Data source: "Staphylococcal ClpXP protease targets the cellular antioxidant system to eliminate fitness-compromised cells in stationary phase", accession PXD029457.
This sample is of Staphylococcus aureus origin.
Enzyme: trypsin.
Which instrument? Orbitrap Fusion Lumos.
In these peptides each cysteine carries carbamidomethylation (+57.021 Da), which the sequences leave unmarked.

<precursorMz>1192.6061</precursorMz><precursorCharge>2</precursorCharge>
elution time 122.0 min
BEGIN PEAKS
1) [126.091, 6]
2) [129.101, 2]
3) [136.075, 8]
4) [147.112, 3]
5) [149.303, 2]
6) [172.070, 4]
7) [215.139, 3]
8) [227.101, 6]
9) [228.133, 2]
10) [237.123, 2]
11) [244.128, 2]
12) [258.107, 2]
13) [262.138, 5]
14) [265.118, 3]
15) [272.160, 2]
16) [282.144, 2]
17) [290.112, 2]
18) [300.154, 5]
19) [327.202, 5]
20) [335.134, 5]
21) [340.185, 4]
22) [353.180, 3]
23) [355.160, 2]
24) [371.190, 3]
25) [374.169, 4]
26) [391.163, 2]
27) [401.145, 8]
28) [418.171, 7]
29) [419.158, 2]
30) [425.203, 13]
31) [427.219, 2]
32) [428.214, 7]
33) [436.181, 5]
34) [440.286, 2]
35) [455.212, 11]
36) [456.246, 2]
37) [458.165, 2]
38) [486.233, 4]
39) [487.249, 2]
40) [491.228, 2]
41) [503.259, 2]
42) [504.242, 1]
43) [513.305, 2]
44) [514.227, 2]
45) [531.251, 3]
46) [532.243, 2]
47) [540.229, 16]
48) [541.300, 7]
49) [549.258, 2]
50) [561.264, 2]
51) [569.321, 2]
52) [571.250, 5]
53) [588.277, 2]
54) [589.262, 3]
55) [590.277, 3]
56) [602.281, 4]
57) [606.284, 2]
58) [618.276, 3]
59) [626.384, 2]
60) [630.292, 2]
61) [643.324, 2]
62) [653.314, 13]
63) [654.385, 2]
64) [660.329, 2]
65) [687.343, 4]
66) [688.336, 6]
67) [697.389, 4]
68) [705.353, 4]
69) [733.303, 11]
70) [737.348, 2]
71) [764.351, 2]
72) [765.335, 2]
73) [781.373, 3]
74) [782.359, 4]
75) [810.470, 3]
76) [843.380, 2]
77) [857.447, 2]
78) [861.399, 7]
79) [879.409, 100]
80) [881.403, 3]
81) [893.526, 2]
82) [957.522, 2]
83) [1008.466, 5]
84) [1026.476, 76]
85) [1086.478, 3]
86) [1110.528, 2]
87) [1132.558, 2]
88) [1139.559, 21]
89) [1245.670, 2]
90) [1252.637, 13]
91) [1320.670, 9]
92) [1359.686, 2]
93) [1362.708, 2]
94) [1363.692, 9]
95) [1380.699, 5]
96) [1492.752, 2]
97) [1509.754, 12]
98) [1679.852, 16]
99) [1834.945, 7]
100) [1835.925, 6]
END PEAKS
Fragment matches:
147.112	y1
262.138	y2
425.203	y3
540.229	y4
653.314	y5
782.359	y6
879.409	y7
1026.476	y8
1139.559	y9
1252.637	y10
1380.699	y11
1509.754	y12
1679.852	y13
1835.925	y15
172.070	b2
335.134	b3
436.181	b4
549.258	b5
606.284	b6
705.353	b7
1132.558	b10
129.101	y1-H2O
244.128	y2-H2O
764.351	y6-H2O
765.335	y6-NH3
861.399	y7-H2O
1008.466	y8-H2O
1362.708	y11-H2O
1363.692	y11-NH3
418.171	b4-H2O
419.158	b4-NH3
531.251	b5-H2O
532.243	b5-NH3
588.277	b6-H2O
589.262	b6-NH3
687.343	b7-H2O
688.336	b7-NH3
857.447	b8-H2O
1110.528	b19-H2O²⁺
215.139	TL internal
227.101	PE internal
237.123	YT-CO internal
258.107	EQ internal
265.118	YT internal
272.160	TLG internal
282.144	K(+42.01)E-H2O internal
300.154	K(+42.01)E internal
327.202	GVK(+42.01) internal
340.185	PEI internal
353.180	EQL-H2O internal
371.190	EQL internal
374.169	FPE internal
428.214	K(+42.01)EQ internal
440.286	LGVK(+42.01) internal
455.212	PEID internal
456.246	GVK(+42.01)E internal
541.300	K(+42.01)EQL internal
618.276	PEIDY internal
733.303	PEIDYD internal
126.091	imm(K(ac)-NH3)
136.075	imm(Y)
Possible identities:
* GNYTLGVK(+42.01)EQLIFPEIDYDK (prob. 90%)
PTMs: acetylation on K8
Chemical formula: C110H166N24O35
Explained intensity: 82%
Bonds covered: 18 of 19
Protein: Large ribosomal subunit protein uL5 (rplE, Q99S33)
Neutral mass: 2383.198 Da
Stretches of unproven order: G1-N2